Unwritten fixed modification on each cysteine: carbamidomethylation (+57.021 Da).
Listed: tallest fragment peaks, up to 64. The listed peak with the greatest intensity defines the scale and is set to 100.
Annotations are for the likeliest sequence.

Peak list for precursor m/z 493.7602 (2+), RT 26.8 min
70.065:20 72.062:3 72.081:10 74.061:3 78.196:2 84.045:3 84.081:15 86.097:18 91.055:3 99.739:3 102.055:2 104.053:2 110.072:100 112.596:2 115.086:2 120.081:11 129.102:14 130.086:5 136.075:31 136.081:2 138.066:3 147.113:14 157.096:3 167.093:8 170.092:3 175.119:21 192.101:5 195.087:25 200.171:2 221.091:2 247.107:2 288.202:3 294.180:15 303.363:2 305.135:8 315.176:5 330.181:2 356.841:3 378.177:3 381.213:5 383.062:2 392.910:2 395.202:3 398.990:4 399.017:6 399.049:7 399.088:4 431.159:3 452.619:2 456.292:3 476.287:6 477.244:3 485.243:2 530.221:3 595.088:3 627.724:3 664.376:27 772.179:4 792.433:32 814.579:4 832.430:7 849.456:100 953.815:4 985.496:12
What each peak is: 175.119 is y1 +R, 395.202 is y3 +GY, 664.376 is y6 +GLV, 792.433 is y7 +Q, 849.456 is y8 +G, 195.087 is b2 +HG, 378.177 is y3-NH3, 477.244 is y4-NH3, 832.430 is y8-NH3, 305.135 is b3-H2O, 167.093 is a2, 485.243 is parent-NH3^2, 129.102 is internal VG-CO, 157.096 is internal VG, 221.091 is internal GY, 72.081 is Imm-V, 84.045 is Imm-Q-NH3, 86.097 is Imm-L/I, 110.072 is Imm-H, 136.075 is Imm-Y
Top hit: HGQGLVGYR (confidence 99%)
Monoisotopic mass: 985.5094 Da
Share of listed intensity explained: 66%
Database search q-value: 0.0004
Observed mass: 985.506 Da
Order not shown by the fragments: G4-V6, G7-Y8

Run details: Biological source: Schistosoma mansoni. Sample conditions: material: esophageal fragment of adult worm; time: adult, 45 days after mouse infection. The proteins were cleaved with trypsin. Instrument = Q Exactive HF.